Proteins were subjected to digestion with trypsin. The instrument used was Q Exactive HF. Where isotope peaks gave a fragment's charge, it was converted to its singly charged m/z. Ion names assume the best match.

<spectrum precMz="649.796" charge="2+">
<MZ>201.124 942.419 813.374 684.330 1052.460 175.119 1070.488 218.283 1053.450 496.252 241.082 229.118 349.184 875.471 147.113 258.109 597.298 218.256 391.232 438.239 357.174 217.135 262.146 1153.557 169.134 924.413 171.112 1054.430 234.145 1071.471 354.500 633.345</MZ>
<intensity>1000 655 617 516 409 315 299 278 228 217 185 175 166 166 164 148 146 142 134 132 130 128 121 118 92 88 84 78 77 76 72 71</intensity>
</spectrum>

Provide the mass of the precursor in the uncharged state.
Using (m/z − 1.00728) × 2, the mass is 1297.577 Da.

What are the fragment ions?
{"175.119": "y1+ +R", "349.184": "y3+ +SS", "496.252": "y4+ +F", "597.298": "y5+ +T", "684.330": "y6+ +S", "813.374": "y7+ +E", "942.419": "y8+ +E", "1070.488": "y9+ +Q", "229.118": "b2+ +DI", "357.174": "b3+ +Q", "924.413": "y8-H2O+", "1052.460": "y9-H2O+", "1053.450": "y9-NH3+", "201.124": "a2+", "258.109": "int QE"}

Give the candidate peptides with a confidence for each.
1. DIQEESTFSSR (confident, 99%)